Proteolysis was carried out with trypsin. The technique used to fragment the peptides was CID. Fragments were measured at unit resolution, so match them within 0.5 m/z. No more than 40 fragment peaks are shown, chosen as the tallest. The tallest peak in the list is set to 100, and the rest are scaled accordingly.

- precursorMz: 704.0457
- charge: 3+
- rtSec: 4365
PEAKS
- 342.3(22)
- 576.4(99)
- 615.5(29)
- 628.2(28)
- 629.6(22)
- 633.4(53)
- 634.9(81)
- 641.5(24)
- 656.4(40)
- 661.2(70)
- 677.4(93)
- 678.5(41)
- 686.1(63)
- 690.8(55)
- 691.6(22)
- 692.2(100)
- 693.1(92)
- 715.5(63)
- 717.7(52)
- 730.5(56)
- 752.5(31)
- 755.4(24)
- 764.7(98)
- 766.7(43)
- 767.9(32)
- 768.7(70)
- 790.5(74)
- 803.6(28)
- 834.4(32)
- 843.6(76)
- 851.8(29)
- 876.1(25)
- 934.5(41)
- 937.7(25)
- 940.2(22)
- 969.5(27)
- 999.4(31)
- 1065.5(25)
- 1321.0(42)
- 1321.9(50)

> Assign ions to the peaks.
y5 (576.4), y13²⁺ (764.7), y6 (677.4), b7 (843.6), y7 (790.5), b11²⁺ (661.2), b6 (730.5), y12²⁺ (690.8), b12²⁺ (717.7), y6 iso1 (678.5), y16²⁺ (934.5), y17²⁺ (999.4), y8 (937.7), y15-H2O²⁺ (876.1), y9 (1065.5), y13-H2O²⁺ (755.4), b3 (342.3)

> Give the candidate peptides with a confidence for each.
LEVLQFLSDQFLTSNSIR
Confidence: confident

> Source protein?
Nucleosome-remodeling factor subunit NURF301 (E(bx), Q9W0T1), residues 310 to 327.

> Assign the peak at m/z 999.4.
Ion y17²⁺ is the peak at m/z 999.4: the last 17 residues (EVLQFLSDQFLTSNSIR), charge 2+.

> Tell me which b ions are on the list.
b3, b6, b7, b11 and b12.

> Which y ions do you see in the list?
y5, y6, y7, y8, y9, y12, y13, y16 and y17.